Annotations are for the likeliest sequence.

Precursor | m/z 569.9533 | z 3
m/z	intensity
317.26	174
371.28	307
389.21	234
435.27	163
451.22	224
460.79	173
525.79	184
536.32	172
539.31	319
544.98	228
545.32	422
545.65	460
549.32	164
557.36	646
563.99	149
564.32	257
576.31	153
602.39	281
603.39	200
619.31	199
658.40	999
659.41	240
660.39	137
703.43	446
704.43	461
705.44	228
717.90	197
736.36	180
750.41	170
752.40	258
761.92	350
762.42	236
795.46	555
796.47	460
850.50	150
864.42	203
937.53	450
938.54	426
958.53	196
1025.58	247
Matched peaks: 371.28 y3 +PVR; 557.36 y4 +W; 658.40 y5 +T; 795.46 y6 +H; 958.53 y7 +Y; 389.21 b3 +K(+58.01)SD; 750.41 b6 +FTL; 525.79 b8(2+) +YH; 576.31 b9(2+) +T; 539.31 y4-H2O; 752.40 y12-H2O(2+); 619.31 b5-H2O; 536.32 b4 or y8(2+); 717.90 y11(2+) or b11(2+); 564.32 precursor-H2O(3+); 659.41 y5 M+1
Top candidate: K(+58.01)SDFTLYHTWPVR
Match confidence: moderate

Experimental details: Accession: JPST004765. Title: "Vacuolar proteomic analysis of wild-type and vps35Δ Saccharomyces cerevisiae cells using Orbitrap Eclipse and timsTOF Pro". The sample material stems from Saccharomyces cerevisiae. Conditions of this sample: strain: BY4741; material: isolated vacuoles; genotype: vps35 deletion; time: stationary phase. Cleavage enzyme: trypsin. Low-resolution MS/MS; allow 0.5 m/z on fragment masses.